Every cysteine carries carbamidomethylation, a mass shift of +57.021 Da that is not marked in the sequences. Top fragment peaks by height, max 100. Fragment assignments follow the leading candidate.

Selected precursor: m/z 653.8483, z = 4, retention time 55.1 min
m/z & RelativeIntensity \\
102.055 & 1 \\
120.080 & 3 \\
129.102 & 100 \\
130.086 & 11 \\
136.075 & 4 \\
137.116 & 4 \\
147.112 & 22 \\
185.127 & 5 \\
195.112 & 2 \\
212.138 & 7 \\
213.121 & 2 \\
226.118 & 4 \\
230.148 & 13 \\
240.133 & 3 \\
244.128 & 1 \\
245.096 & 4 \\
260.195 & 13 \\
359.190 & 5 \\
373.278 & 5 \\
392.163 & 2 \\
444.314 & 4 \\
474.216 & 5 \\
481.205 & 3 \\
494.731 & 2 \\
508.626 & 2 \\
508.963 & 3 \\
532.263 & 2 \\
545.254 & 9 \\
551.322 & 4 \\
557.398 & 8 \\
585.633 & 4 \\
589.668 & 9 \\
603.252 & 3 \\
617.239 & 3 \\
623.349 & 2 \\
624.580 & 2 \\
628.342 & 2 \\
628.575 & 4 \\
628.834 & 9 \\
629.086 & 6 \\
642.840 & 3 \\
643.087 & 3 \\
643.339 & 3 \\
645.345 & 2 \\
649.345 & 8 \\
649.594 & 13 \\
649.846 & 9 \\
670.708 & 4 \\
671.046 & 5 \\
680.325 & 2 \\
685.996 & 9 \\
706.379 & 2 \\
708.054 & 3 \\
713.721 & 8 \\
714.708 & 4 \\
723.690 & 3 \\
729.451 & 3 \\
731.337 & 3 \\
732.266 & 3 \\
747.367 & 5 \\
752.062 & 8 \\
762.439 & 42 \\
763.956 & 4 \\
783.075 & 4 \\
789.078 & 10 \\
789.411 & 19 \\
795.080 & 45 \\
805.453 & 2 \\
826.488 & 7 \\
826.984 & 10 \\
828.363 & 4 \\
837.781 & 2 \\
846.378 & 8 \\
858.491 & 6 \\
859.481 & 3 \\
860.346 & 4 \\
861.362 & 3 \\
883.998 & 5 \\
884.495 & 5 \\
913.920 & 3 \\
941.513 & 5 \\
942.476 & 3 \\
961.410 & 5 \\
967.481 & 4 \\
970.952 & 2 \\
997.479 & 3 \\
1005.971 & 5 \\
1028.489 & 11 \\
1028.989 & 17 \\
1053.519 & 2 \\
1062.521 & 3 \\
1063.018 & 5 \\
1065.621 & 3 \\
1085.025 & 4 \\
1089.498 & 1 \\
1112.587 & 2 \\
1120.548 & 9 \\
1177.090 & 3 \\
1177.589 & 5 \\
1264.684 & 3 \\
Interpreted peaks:
147.112  y1 +K
260.195  y2 +L
373.278  y3 +L
444.314  y4 +A
557.398  y5 +I
729.451  y7 +GD
858.491  y8 +E
762.439  y14^2+
508.626  y14^3+
826.488  y15^2+ +K
551.322  y15^3+
883.998  y16^2+ +D
589.668  y16^3+
941.513  y17^2+ +D
670.708  y18^3+ +K
713.721  y19^3+ +E
752.062  y20^3+ +D
795.080  y21^3+ +E
837.781  y22^3+ +K
230.148  b2 +TK
359.190  b3 +E
474.216  b4 +D
603.252  b5 +E
846.378  b7 +KD
961.410  b8 +D
481.205  b8^2+
1089.498  b9 +K
545.254  b9^2+
585.633  b15^3+
1028.489  b18^2+ +EGD
685.996  b18^3+
1085.025  b19^2+ +I
723.690  b19^3+
1120.548  b20^2+ +A
747.367  b20^3+
1177.090  b21^2+ +L
129.102  y1-18
130.086  y1-17
212.138  b2-18
213.121  b2-17
828.363  b7-18
649.345  prec-18^4+
649.594  prec-17^4+
185.127  int AL
244.128  int KD
102.055  immonium E
508.963  y14^3+ M+1
649.846  prec-17^4+ M+1
671.046  y18^3+ M+1
826.984  y15^2+ M+1
884.495  y16^2+ M+1
1028.989  b18^2+ M+1
1177.589  b21^2+ M+1
Leading candidate: TKEDEKDDKPIRALDEGDIALLK, near certain, 99%
Mods: none
Elemental formula: C112H190N30O41
Calculated mass: 2611.3705 Da
Error: -2.4 ppm
Bond coverage: 16 of 22
Taxon: Homo sapiens
Precursor neutral mass: 2611.364 Da
Residues the ladder does not order: P10-D15, G17-D18

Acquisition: The sample was obtained from Homo sapiens. Recorded for this sample: extract: whole proteome; method: triplex SILAC (light/medium/heavy), basic reversed-phase fractionation, Q Exactive; silac mix: light lenalidomide 1 uM, medium lenalidomide 10 uM, heavy DMSO; fraction: 22. Proteins were digested with trypsin. The spectra were recorded with HCD fragmentation.